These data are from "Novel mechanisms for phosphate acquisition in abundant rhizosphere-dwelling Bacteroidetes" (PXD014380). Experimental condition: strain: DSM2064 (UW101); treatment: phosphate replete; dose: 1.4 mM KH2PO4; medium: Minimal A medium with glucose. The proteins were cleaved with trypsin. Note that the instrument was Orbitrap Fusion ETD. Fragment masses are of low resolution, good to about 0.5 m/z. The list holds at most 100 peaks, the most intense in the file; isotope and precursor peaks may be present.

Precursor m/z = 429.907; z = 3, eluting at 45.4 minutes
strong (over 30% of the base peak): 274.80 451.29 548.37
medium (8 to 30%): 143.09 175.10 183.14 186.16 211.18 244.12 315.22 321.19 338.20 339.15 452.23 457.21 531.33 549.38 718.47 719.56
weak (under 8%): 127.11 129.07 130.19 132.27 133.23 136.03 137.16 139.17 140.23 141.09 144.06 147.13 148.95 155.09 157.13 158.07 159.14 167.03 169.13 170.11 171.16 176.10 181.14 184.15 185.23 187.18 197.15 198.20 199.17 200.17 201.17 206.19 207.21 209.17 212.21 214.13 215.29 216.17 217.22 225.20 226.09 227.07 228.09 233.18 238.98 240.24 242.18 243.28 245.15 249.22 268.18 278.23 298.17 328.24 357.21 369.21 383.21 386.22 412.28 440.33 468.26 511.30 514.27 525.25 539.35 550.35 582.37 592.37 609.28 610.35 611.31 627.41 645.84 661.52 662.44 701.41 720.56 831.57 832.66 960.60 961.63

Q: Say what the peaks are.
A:
m/z 175.10: y1 +R
m/z 338.20: y2 +Y
m/z 451.29: y3 +L
m/z 548.37: y4 +P
m/z 274.80: y4(2+)
m/z 661.52: y5 +L
m/z 718.47: y6 +G
m/z 831.57: y7 +L
m/z 143.09: b2 +AA
m/z 214.13: b3 +A
m/z 328.24: b4 +N
m/z 457.21: b5 +E
m/z 627.41: b7 +LG
m/z 158.07: y1-17
m/z 321.19: y2-17
m/z 531.33: y4-17
m/z 186.16: a3
m/z 136.03: imm Y
m/z 452.23: y3 M+1
m/z 549.38: y4 M+1
m/z 662.44: y5 M+1
m/z 719.56: y6 M+1
m/z 832.66: y7 M+1

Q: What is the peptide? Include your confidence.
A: AAANELGLPLYR
How sure: 0.99

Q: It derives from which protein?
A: Enolase (eno, A0AA94F010, Flavobacterium columnare), residues 120 to 131; it is shared, with other genes numbering 1.

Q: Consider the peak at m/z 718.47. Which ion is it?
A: m/z 718.47 is y6: the last 6 residues (GLPLYR), charge 1+.

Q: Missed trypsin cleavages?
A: No.

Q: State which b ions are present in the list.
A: b2, b3, b4, b5 and b7.